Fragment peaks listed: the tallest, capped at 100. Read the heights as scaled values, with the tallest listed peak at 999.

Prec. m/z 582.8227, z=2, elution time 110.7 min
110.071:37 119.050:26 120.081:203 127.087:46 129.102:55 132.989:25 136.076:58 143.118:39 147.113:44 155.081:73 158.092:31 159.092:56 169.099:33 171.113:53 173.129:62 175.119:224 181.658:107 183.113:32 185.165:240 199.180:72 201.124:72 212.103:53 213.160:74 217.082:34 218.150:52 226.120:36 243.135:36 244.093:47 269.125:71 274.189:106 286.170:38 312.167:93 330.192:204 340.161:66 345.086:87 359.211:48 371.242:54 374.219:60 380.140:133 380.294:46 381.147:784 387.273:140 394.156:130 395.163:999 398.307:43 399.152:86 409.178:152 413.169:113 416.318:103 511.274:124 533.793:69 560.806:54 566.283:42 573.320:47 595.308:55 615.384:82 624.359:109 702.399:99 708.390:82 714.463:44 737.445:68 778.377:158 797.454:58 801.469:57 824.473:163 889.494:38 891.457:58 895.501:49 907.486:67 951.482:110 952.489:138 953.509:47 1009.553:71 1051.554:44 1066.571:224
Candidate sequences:
1) TREYIDIVR: 0.90
Modified residues: none
Monoisotopic mass: 1163.6299 Da
Explained intensity: 12%
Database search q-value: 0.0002
Source protein: Putative coenzyme F420-dependent oxidoreductase Rv3520c (Rv3520c, O53565)
Protein positions: 120-128
Species: Mycobacterium tuberculosis
Residues the ladder does not order: T1-R2, E3-Y4, I5-D6
Fragment ions: y1+ (175.119); b6+ (778.377); y3+ (387.273); y2+ (274.189); y5+ (615.384); y7+ (907.486); b7+ (891.457); immonium Y (136.076); y1-NH3+ (158.092)

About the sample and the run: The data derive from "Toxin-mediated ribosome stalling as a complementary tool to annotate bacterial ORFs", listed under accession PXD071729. Taxon: Mycobacterium tuberculosis H37Rv. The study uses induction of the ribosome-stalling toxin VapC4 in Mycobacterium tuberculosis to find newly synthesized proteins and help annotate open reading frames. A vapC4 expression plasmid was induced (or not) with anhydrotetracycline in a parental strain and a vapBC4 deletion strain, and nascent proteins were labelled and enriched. Proteins were digested with trypsin. Acquired on Orbitrap Eclipse.